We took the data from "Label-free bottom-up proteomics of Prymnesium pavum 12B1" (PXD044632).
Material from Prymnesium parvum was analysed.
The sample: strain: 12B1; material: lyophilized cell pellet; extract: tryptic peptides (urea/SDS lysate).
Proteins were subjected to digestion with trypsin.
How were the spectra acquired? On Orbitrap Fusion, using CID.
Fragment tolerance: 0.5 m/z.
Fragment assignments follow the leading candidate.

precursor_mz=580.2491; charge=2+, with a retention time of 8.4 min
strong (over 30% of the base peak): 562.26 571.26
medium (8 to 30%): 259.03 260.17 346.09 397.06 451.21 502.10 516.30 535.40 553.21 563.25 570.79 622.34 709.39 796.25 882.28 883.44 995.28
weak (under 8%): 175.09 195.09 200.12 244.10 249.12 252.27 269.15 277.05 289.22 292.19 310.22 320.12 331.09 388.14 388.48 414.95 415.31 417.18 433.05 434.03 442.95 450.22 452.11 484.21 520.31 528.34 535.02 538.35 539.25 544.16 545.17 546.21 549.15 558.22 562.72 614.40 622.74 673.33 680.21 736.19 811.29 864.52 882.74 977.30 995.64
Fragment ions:
* 260.17 = y_2
* 535.40 = y_5
* 622.34 = y_6
* 709.39 = y_7
* 883.44 = y_9
* 277.05 = b_2
* 451.21 = b_4
* 259.03 = b_2-H2O
* 346.09 = b_3-H2O
* 811.29 = b_8-H2O
* 882.28 = b_9-H2O
* 249.12 = a_2
* 571.26 = p-H2O++
* 452.11 = b_4 isotope
Candidate peptides:
#1 EM[Oxidation]SSSSM[Oxidation]GAIK [secure]
Chemical formula: C44H78N12O20S2
Error: -5.2 ppm
Source protein: Acetyl-CoA carboxylase (AB1Y20_014521, A0AB34IBJ9)
Position in protein: 1123-1133
Species: Prymnesium parvum
Precursor neutral mass: 1158.484 Da
Order not shown by the fragments: E1-M2, M7-A9, I10-K11